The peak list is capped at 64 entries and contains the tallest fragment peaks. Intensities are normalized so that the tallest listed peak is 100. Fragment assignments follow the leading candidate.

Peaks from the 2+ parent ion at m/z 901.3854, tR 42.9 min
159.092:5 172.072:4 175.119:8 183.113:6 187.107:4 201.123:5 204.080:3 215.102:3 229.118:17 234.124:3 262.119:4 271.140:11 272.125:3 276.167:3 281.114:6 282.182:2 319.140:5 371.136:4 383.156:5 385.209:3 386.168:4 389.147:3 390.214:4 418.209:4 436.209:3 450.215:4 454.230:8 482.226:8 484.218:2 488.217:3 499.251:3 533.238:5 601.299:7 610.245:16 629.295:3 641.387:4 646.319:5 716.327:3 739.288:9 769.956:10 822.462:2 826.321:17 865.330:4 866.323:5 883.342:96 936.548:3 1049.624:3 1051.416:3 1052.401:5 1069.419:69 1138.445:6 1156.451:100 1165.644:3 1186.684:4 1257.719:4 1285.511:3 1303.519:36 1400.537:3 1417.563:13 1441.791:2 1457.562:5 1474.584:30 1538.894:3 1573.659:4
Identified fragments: [(1156.45, "y9"), (883.34, "y7"), (1069.42, "y8"), (1303.52, "y10"), (1474.58, "y12"), (826.32, "y6"), (229.12, "b2"), (610.25, "y4"), (1417.56, "y11"), (271.14, "int. VGN"), (739.29, "y5"), (482.23, "b5-NH3"), (175.12, "y1"), (1138.45, "y9-H2O"), (201.12, "a2"), (1457.56, "y12-NH3"), (1052.40, "y8-NH3"), (646.32, "b6"), (159.09, "immonium W"), (319.14, "int. GNF"), (172.07, "int. GN"), (450.22, "y3"), (262.12, "int. NF"), (1573.66, "y13"), (187.11, "int. DV-CO"), (418.21, "int. VGNF"), (386.17, "int. DVGN"), (865.33, "y7-H2O"), (276.17, "y2"), (215.10, "int. DV"), (499.25, "b5"), (1285.51, "y10-H2O"), (272.13, "int. DVG"), (234.12, "int. NF-CO"), (716.33, "b7-NH3"), (385.21, "b4"), (629.30, "b6-NH3"), (1051.42, "y8-H2O"), (1400.54, "y11-NH3")]
Matches:
1. LDVGNFSWGSEC[Carbamidomethyl]C[Propionamide]TR - 90%
PTMs: carbamidomethylation on C12 and propionamide on C13
Molecular formula: C75H112N22O26S2
Monoisotopic mass: 1800.7560 Da
Share of listed intensity explained: 84%
Backbone bonds with an ion: 13 of 14
Source protein: Small ribosomal subunit protein eS8 (RPS8, P62241)
Order taken from the database: L1-D2

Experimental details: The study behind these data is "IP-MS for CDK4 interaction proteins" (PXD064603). Sample species: Homo sapiens. Flag immunoprecipitation-mass spectrometry was used to find proteins that interact with CDK4, seeking deubiquitinases that control CDK4 stability. HEK-293T cells were transfected with Flag-tagged CDK4 or an empty Flag vector and the anti-Flag pull-downs were compared. Sample details: strain: HEK-293T; material: cells; genotype: Flag-CDK4 overexpression; treatment: anti-Flag immunoprecipitation; time: 48 h after transfection; extract: Flag M2-agarose pull-down, SDS-PAGE. Protease for the digest: trypsin. Acquisition: HCD on Orbitrap Fusion Lumos.